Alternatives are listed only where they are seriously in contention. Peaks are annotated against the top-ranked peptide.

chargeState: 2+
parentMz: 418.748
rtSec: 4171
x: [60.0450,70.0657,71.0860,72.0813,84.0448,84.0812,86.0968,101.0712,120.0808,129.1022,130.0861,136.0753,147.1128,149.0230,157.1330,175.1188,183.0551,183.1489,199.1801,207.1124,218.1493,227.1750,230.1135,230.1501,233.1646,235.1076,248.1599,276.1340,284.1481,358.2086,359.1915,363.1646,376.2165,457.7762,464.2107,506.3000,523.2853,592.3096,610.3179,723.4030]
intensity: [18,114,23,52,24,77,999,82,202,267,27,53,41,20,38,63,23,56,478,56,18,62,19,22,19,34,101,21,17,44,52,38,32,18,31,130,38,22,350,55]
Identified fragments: imm. L/I at 86.0968, a(2) at 199.1801, y(5) at 610.3179, y(1)-H2O at 129.1022, imm. F at 120.0808, y(2) at 248.1599, imm. Q at 101.0712, imm. K-NH3 at 84.0812, b(2) at 227.1750, int. SF-CO at 207.1124, y(6) at 723.4030, y(3)-NH3 at 359.1915, y(3)-H2O at 358.2086, y(1) at 147.1128, y(4) at 523.2853, int. SFQ at 363.1646, int. SF at 235.1076, y(3) at 376.2165, int. SFQT at 464.2107, y(1)-NH3 at 130.0861, imm. Q-NH3 at 84.0448, y(5)-H2O at 592.3096, y(2)-H2O at 230.1501, int. FQ at 276.1340, int. QT at 230.1135, imm. S at 60.0450
Best match: LISFQTK
Assignment confidence: very strong
PTMs: none
Chemical formula: C39H65N9O11
Monoisotopic mass: 835.4804 Da
Intensity explained: 83%
Backbone bonds with an ion: 6 of 6
Source protein: ER-retained PMA1-suppressing protein 1 (EPS1, P40557)
Residues: 460-466
Neutral mass: 835.481 Da

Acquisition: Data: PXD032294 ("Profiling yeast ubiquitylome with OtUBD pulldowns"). The sample analysed here came from Saccharomyces cerevisiae. Sample details: material: whole cell lysate, affinity pulldown eluate; medium: YPD; time: mid-exponential phase. Proteins were cut into peptides with trypsin. The peptides were measured on Q Exactive.